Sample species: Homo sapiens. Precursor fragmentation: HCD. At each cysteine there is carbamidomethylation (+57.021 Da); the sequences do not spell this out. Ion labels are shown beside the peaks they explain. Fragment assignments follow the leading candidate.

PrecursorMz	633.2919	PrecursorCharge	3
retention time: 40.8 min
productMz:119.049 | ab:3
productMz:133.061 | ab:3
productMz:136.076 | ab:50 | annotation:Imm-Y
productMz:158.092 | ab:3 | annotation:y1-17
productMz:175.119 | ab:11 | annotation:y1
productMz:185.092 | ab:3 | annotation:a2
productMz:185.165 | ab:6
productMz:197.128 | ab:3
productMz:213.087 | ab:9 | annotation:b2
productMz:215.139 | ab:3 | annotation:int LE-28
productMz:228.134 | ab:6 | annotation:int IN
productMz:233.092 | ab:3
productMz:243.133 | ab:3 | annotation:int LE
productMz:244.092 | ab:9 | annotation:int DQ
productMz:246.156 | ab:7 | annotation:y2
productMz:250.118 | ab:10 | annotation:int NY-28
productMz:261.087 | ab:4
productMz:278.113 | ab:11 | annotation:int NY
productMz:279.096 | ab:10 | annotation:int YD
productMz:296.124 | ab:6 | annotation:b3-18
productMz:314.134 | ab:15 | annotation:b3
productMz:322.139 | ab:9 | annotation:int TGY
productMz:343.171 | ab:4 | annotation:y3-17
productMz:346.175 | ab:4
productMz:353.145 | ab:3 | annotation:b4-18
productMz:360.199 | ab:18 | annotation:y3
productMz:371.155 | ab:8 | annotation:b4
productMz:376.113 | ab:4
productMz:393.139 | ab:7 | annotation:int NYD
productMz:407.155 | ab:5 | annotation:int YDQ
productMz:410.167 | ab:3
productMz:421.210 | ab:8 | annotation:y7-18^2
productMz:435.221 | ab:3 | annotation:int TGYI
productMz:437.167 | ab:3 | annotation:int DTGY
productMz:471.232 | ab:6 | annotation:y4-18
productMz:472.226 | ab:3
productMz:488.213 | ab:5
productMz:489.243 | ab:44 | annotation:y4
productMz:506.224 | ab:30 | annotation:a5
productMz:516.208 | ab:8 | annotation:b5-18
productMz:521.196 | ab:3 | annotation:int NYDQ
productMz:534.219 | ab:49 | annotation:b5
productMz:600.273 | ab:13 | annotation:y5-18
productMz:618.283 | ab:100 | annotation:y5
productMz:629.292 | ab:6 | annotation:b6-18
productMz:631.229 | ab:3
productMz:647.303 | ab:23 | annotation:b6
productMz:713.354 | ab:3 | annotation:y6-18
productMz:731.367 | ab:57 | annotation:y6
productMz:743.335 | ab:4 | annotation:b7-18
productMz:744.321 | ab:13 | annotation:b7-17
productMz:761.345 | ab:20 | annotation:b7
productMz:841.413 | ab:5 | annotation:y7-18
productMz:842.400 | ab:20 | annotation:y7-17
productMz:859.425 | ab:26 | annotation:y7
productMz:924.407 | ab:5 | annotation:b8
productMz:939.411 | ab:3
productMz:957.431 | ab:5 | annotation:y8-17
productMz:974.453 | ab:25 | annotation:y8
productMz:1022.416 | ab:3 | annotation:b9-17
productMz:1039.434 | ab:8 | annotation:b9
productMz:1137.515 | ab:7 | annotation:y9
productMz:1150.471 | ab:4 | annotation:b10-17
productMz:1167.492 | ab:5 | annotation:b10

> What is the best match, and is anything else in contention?
1) PDTGYINYDQLEENAR, probability 99%

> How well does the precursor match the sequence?
A theoretical m/z of 633.2903 puts the error at +2.6 ppm.

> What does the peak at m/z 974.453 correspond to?
At m/z 974.453 the ion is y8, which denotes the last 8 residues (DQLEENAR), charge 1+.

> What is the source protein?
Serine hydroxymethyltransferase, cytosolic (SHMT1, P34896), residues 176 to 191.

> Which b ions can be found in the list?
b2, b3, b4, b5, b6, b7, b8, b9 and b10.